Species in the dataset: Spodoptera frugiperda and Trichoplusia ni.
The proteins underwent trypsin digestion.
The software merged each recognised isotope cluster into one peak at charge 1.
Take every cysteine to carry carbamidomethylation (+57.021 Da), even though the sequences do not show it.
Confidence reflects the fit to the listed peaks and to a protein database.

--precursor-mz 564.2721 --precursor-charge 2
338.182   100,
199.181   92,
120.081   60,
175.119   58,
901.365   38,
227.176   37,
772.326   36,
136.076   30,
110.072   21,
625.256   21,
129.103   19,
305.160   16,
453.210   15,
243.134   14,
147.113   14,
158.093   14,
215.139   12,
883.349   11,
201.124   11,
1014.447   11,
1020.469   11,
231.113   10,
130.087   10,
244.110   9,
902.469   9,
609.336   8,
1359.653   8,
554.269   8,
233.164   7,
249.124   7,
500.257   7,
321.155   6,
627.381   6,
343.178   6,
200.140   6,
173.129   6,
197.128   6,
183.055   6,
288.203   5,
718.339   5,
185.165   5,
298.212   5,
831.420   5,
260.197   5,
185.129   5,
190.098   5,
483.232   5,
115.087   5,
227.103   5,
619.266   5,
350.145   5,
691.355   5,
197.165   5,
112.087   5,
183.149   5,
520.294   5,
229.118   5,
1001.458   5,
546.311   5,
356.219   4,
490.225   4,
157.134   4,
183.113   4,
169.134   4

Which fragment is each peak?
| m/z | ion |
|---|---|
| 175.119 | y(1) |
| 338.182 | y(2) |
| 453.210 | y(3) |
| 625.256 | y(5) |
| 772.326 | y(6) |
| 901.365 | y(7) |
| 1014.447 | y(8) |
| 227.176 | b(2) |
| 356.219 | b(3) |
| 158.093 | y(1)-NH3 |
| 321.155 | y(2)-NH3 |
| 883.349 | y(7)-H2O |
| 199.181 | a(2) |
| 215.139 | int LE-CO |
| 243.134 | int LE |
| 112.087 | immonium R-NH3 |
| 120.081 | immonium F |
| 136.076 | immonium Y |

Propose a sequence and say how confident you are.
  LLEFGDDYR [99%]

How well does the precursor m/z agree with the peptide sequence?
Calculation gives m/z 564.2720, hence an error of +0.1 ppm.

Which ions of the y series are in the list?
y1, y2, y3, y5, y6, y7 and y8.

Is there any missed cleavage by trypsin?
No site was missed.

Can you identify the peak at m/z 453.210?
What appears at m/z 453.210 is y(3), namely the last 3 residues (DYR), charge 1+.